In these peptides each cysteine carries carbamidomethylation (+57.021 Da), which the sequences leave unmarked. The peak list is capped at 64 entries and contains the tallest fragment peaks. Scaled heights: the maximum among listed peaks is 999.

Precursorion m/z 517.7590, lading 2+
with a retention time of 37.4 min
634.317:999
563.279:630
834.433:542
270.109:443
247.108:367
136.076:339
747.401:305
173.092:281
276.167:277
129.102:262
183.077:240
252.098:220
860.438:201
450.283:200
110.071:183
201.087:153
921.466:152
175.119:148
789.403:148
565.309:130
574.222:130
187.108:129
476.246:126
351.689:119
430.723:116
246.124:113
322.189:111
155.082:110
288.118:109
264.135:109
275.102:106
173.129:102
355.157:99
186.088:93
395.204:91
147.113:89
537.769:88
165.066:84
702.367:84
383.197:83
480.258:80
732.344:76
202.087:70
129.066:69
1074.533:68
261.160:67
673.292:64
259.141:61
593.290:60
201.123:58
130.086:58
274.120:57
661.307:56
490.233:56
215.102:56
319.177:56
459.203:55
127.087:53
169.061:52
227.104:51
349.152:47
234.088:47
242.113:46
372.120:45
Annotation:
y1 175.119
y2 276.167
y4 476.246
y5 563.279
y6 634.317
y7 747.401
y8 834.433
y9 921.466
b2 201.087
b3 288.118
y2-17 259.141
b2-18 183.077
b3-18 270.109
b4-18 383.197
a2 173.092
internal-SL-28 173.129
internal-SL 201.123
Suggested sequence: (+42.01)-ASSLASAETR
Estimated probability: 85%
Next best: none in contention
Mods: acetylation on the N-terminus; Molecular formula: C41H71N13O18; Precursor error: -0.5 ppm; Share of listed intensity explained: 48%; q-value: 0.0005; Neutral mass: 1033.503 Da; Order not shown by the fragments: A7-E8

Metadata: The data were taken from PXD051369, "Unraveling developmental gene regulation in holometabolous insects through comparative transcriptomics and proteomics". The sample derives from Bombyx mori. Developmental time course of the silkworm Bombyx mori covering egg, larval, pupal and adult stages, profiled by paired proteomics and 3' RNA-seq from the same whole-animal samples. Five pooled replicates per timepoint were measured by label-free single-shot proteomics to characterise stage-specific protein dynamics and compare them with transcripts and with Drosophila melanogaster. Conditions of this sample: material: whole animal; time: egg, freshly laid (white); stage: egg. The proteins were cleaved with trypsin. Instrument and fragmentation method: Orbitrap Exploris 480, HCD.